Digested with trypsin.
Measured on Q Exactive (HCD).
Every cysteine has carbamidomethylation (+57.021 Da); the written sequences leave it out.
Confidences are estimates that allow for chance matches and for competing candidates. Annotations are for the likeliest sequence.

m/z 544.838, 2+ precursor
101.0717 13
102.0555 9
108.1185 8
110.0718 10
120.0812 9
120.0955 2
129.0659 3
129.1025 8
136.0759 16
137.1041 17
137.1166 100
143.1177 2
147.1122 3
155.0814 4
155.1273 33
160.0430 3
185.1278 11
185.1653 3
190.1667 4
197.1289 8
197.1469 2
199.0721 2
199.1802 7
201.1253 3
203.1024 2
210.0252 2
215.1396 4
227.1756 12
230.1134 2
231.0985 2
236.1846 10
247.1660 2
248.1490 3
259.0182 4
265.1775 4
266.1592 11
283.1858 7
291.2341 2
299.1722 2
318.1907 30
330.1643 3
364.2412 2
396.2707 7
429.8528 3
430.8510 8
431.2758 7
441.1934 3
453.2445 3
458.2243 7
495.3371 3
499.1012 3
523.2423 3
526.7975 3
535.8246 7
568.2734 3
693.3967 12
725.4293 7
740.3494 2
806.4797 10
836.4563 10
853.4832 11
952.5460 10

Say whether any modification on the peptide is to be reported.
Yes. Mods: a heavy SILAC label on K1 and a heavy SILAC label on K9.

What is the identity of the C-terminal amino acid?
Lysine (K)

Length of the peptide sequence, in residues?
The peptide has 9 residues.

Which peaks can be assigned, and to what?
[(101.0717, "immonium Q"), (102.0555, "immonium E"), (137.1166, "y1-H2O"), (155.1273, "y1"), (236.1846, "b2"), (266.1592, "y2-NH3"), (283.1858, "y2"), (330.1643, "int. TEV"), (364.2412, "b3"), (396.2707, "y3"), (458.2243, "int. VQTE"), (495.3371, "y4"), (535.8246, "parent-H2O++"), (693.3967, "b6"), (725.4293, "y6"), (806.4797, "b7"), (836.4563, "y7-NH3"), (853.4832, "y7"), (952.5460, "y8")]

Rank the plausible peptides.
1. K(+8.01)VQTEVLQK(+8.01) (0.99)

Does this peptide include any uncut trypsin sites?
Zero missed sites.

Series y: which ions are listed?
y1, y2, y3, y4, y6, y7 and y8.

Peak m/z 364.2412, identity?
m/z 364.2412 is identified as b3, representing the first 3 residues (KVQ), charge 1+.